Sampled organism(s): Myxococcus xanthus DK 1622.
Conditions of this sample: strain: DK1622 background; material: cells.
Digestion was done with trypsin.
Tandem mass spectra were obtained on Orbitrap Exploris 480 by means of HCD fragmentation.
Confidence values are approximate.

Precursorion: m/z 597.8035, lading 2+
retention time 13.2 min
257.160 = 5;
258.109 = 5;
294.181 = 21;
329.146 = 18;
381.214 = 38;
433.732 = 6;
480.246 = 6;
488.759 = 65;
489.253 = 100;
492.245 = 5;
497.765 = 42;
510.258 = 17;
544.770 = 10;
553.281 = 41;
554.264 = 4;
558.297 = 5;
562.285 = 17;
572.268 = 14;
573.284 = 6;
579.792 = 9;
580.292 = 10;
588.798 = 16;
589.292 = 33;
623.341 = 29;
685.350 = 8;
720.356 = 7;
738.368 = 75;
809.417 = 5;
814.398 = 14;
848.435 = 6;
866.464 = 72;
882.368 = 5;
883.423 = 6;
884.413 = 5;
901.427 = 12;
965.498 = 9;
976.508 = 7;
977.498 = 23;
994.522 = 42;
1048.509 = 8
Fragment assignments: 294.181 is y2; 381.214 is y3; 510.258 is y4; 623.341 is y5; 738.368 is y6; 866.464 is y7; 433.732 is y7 2+; 994.522 is y8; 497.765 is y8 2+; 562.285 is y9 2+; 329.146 is b3; 572.268 is b5; 685.350 is b6; 814.398 is b7; 901.427 is b8; 492.245 is y4-H2O; 720.356 is y6-H2O; 976.508 is y8-H2O; 977.498 is y8-NH3; 488.759 is y8-H2O 2+; 489.253 is y8-NH3 2+; 553.281 is y9-H2O 2+; 554.264 is b5-H2O; 883.423 is b8-H2O; 588.798 is precursor-H2O 2+; 589.292 is precursor-NH3 2+; 257.160 is QK internal; 258.109 is EQ internal
What it could be: {"AEQKDLESFK": "99%"}
Elemental formula: C52H83N13O19; Precursor mass error: -0.3 ppm; Matched intensity: 90%; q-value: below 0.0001; From protein: Uncharacterized protein (MXAN_2454, Q1D9J9); Protein positions: 171-180; Organism: Myxococcus xanthus; Precursor neutral mass: 1193.592 Da; Residues the ladder does not order: F9-K10